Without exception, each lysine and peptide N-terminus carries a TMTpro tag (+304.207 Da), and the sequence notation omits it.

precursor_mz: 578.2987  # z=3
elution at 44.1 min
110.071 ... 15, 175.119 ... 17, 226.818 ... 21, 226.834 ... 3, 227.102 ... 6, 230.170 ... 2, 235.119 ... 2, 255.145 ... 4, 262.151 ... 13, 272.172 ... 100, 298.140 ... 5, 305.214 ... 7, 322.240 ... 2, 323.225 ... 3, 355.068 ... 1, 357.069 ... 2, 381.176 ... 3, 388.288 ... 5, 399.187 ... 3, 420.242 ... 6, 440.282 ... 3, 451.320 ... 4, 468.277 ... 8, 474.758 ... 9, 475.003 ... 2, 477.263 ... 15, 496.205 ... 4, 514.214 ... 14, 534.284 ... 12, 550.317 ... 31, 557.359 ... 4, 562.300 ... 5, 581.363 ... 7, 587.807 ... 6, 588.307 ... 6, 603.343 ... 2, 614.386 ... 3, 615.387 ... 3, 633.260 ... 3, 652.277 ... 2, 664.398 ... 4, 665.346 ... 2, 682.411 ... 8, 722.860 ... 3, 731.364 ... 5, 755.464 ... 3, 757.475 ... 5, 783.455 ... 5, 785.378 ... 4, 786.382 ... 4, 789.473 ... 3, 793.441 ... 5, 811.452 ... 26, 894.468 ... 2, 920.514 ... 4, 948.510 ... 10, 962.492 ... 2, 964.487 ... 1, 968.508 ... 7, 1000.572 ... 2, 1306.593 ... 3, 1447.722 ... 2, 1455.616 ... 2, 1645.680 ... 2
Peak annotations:
ion	m/z
imm H	110.071
y1	175.119
PE internal	227.102
HP internal	235.119
y2-NH3	255.145
y2	272.172
PEA internal	298.140
cleaved tag	305.214
PEAT internal	399.187
a1	440.282
b1	468.277
b5²⁺	474.758
PEATD internal	514.214
b2	581.363
b7²⁺	587.807
b7²⁺ iso1	588.307
b3-H2O	664.398
b3	682.411
b10²⁺	731.364
a4	783.455
y7	785.378
b4-H2O	793.441
b4	811.452
a5	920.514
b5	948.510
Sequence: YLTEHPEATDPR
Certainty: 99%
Formula: C70[13C]7H118N18[15N]2O25; Calculated monoisotopic mass: 1731.8753 Da; Matched intensity: 59%; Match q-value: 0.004; Peptide ends: one end was not made by the enzyme; Stretches of unproven order: P6-E7, A8-D10

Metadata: Protease for the digest: trypsin. For these measurements the instrument was Orbitrap Fusion Lumos.